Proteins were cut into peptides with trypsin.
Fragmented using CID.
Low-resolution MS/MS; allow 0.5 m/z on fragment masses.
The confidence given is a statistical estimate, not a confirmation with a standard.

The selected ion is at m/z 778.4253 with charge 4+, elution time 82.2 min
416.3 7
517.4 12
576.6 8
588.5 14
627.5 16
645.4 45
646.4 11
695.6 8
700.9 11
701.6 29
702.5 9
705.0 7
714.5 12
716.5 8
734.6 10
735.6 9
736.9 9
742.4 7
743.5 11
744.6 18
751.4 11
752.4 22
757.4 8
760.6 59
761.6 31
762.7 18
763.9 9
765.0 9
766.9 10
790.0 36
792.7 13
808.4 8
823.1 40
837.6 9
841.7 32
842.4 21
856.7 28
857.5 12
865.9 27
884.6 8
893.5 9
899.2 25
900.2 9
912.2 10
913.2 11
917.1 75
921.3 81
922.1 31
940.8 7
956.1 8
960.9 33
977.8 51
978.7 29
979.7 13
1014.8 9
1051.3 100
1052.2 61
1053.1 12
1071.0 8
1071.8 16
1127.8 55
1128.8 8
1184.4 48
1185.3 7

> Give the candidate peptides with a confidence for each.
1. TEPYTHALASVINEFKPEILLVGATAIGR | confident, 99%

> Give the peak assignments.
416.3,y4
517.4,y5
588.5,y6
627.5,y7-H2O
645.4,y7
646.4,y7 iso1
744.6,y8
752.4,b20³⁺
790.0,b21³⁺
823.1,b22³⁺
837.6,b15²⁺
857.5,y9 or y16²⁺
865.9,b24³⁺
960.9,b27³⁺ or y27³⁺
1014.8,b18²⁺
1071.0,b19²⁺
1127.8,b20²⁺
1184.4,b21²⁺

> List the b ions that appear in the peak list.
b15, b18, b19, b20, b21, b22 and b24.

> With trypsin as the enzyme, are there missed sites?
Zero missed sites.

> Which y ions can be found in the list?
y4, y5, y6, y7 and y8.